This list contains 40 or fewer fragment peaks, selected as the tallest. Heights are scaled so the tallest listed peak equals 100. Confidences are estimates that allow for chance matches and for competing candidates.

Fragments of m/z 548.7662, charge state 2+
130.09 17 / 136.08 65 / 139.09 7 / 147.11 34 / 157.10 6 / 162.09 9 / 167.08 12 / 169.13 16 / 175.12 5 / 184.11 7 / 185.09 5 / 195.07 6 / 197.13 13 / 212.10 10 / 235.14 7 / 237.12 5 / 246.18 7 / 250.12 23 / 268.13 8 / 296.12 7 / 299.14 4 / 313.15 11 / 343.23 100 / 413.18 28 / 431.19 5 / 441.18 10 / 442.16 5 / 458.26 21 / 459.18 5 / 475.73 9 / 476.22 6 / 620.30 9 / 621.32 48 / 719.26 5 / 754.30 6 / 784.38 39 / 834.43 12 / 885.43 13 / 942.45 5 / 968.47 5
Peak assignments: y1 at 147.11, y2 at 246.18, y3 at 343.23, y4 at 458.26, y5 at 621.32, y6 at 784.38, y7 at 885.43, y8 at 942.45, b2 at 212.10, b3 at 313.15, b6 at 754.30, y1-NH3 at 130.09, b2-NH3 at 195.07, b3-NH3 at 296.12, b4-NH3 at 459.18, a2 at 184.11, internal-PV-CO at 169.13, internal-PV at 197.13, internal-YYD at 442.16, imm Y at 136.08
Rank 1: (+26)-QGTYYDPVK
Match confidence: very likely
Other contenders: none close
Modified residues: an acetaldehyde adduct on the N-terminus
Theoretical neutral mass: 1095.5237 Da
Share of listed intensity explained: 71%
Backbone bonds with an ion: 8 of 8
From protein: Latent-transforming growth factor beta-binding protein 1 (LTBP1, Q14766)
Residues: 1454-1462

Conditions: Species sampled: Homo sapiens. The sample: strain: HEK293T; material: recombinant protein purified from conditioned medium; genotype: wild type; protein: LTBP1. Digestion protease: trypsin. The instrument in this experiment was Q Exactive; ions were fragmented by HCD.